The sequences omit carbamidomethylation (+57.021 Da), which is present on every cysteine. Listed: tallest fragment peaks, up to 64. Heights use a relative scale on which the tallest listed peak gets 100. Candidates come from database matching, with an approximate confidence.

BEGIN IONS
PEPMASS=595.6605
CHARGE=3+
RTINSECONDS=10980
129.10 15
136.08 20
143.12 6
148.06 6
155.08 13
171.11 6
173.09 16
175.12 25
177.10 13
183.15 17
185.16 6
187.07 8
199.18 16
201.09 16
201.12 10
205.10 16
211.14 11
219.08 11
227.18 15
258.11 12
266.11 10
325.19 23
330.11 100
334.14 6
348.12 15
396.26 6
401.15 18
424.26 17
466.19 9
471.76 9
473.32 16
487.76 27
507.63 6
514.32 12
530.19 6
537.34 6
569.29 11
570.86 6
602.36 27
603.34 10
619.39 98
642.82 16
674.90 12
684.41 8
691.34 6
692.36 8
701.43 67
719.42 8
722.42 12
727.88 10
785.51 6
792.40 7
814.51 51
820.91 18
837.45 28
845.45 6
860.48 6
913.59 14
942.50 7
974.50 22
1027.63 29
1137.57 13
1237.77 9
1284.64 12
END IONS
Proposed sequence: EAM[+15.9949]AEPLNVIVEAVKR
Match confidence: high, 95%
Other contenders: -
Modified residues: oxidation on M3 | Formula: C77H133N21O25S | Precursor mass error: +5.3 ppm | Cleavages seen: 11 of 15 | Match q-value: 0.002 | Neutral mass: 1783.960 Da
Fragment assignments: 143.12 [int AV-CO], 171.11 [int AV], 173.09 [a2], 175.12 [y1], 183.15 [int PL-CO], 201.09 [b2], 211.14 [int PL], 219.08 [int AM[+15.9949]], 325.19 [int PLN], 330.11 [b3-H2O], 348.12 [b3], 401.15 [b4-H2O], 424.26 [int PLNV], 473.32 [y4], 514.32 [y9++], 530.19 [b5-H2O], 537.34 [int PLNVI], 570.86 [y10++], 602.36 [y5], 619.39 [y11++], 674.90 [y12-H2O++], 684.41 [y6-NH3], 701.43 [y6], 719.42 [y13++], 814.51 [y7], 913.59 [y8], 1027.63 [y9], 1237.77 [y11]

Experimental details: The sample: organism: Synechococcus; treatment: cyanophage infection. Cleavage enzyme: trypsin. Recorded with HCD fragmentation (instrument: Q Exactive).